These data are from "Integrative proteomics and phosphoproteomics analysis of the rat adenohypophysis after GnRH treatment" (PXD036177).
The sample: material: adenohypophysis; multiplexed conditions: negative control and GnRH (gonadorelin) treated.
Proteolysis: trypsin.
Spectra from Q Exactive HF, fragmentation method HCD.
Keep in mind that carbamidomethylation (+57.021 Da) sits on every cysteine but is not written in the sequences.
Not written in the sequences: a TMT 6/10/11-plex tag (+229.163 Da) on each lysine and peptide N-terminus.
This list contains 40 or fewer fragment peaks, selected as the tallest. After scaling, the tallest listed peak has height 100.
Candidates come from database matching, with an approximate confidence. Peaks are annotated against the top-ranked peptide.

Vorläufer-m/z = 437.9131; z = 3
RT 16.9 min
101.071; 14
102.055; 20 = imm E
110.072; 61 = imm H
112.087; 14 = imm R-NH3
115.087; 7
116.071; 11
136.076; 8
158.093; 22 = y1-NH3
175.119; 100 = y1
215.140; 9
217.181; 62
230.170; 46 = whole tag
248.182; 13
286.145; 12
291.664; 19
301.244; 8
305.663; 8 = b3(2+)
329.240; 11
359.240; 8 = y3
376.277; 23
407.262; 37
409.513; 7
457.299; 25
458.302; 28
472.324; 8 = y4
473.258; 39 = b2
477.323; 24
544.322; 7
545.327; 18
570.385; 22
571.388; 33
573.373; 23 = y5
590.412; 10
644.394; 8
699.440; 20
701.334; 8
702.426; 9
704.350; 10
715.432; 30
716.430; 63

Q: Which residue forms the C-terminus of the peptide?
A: Arginine (R)

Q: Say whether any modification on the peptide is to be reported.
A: None.

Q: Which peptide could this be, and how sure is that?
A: NEHETLLAR - almost certain, 99%

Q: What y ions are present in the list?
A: y1, y3, y4 and y5.

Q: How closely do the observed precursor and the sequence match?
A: We calculate m/z 437.9121, so the error is +2.2 ppm.